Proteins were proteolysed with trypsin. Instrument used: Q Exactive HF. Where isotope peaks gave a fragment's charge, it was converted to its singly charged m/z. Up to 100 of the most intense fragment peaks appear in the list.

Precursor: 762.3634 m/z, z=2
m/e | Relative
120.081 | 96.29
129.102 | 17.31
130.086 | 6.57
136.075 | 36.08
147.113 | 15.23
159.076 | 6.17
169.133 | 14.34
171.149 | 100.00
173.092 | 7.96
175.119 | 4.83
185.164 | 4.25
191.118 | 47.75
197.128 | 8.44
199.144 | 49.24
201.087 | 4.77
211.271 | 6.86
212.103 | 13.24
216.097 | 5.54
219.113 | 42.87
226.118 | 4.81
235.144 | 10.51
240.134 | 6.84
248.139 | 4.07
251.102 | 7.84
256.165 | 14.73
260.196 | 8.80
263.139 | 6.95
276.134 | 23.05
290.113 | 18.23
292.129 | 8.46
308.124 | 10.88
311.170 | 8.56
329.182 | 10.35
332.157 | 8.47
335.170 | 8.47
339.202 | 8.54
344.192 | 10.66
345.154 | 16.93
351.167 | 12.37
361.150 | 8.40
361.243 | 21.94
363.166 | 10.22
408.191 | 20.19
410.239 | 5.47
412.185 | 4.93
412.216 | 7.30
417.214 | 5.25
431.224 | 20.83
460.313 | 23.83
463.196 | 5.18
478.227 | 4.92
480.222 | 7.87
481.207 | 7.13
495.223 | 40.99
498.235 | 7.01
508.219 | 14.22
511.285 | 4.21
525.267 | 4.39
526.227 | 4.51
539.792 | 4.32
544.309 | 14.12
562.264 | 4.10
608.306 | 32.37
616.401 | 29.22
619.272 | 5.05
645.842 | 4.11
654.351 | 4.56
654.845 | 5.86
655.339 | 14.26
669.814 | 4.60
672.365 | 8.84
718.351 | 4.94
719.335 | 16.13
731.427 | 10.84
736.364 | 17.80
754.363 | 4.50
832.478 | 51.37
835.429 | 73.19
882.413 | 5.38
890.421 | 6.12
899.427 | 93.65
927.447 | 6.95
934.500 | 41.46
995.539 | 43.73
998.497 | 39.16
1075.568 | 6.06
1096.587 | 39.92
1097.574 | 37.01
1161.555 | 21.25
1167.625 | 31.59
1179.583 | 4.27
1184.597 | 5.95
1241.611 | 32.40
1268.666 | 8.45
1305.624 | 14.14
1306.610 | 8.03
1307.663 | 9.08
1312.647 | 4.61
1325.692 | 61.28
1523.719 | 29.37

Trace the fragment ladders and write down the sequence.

The precursor appears at m/z 762.3634 with charge 2+; its neutral mass is 1522.712 Da.

y ladder (C-terminus first), start = water + proton (19.018):
y1 147.113: +128.095 = K
y3 351.167: +204.054 = maybe G + M(+15.99); order not shown
y4 408.191: +57.024 = G
y5 495.223: +87.032 = S
y6 608.306: +113.083 = L/I
y7 736.364: +128.058 = Q
y8 899.427: +163.063 = Y
y9 998.497: +99.070 = V
y10 1161.555: +163.058 = Y
y12 1305.624: +144.069 = maybe G + S; order not shown
Remainder from the last y ion to MH+: 218.10 = maybe A + F; order not shown

b-ion ladder, read starting at the N-terminus, from a single proton (1.007):
b2 219.113: +218.106 = maybe A + F; order not shown
b3 276.134: +57.021 = G
b4 363.166: +87.032 = S
b5 526.227: +163.061 = Y

Together the steps give <218.106>GSYVYQLSG<204.054>K, with each open stretch written as its mass. L stands for leucine or isoleucine, which have the same mass.

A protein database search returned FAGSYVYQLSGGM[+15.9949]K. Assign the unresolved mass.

FA weighs 218.106, for the gap of 218.106.
GM[+15.9949] weighs 204.057, for the gap of 204.054.
Peptide mass: 1522.713 Da (calculated).

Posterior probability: 99%
Matched peaks: 120.081: imm(F), 899.427: y8, 835.429: y8-CH4SO, 191.118: a2, 219.113: b2, 934.500: y9-CH4SO, 495.223: y5, 998.497: y9, 136.075: imm(Y), 1241.611: y12-CH4SO, 608.306: y6, 1523.719: prec, 276.134: b3, 1161.555: y10, 431.224: y5-CH4SO, 408.191: y4, 290.113: internal GSY-H2O, 736.364: y7, 129.102: y1-H2O, 345.154: b4-H2O, 719.335: y7-NH3, 147.113: y1, 508.219: b5-H2O, 1305.624: y12, 544.309: y6-CH4SO, 351.167: y3, 308.124: internal GSY, 344.192: y4-CH4SO, 329.182: internal QLS, 363.166: b4, 672.365: y7-CH4SO, 311.170: internal QLS-H2O, 335.170: a4, 498.235: a5, 130.086: y1-NH3, 1184.597: y11-CH4SO, 216.097: internal AGS, 718.351: y7-H2O, 1312.647: y13-CH4SO, 526.227: b5, 248.139: a3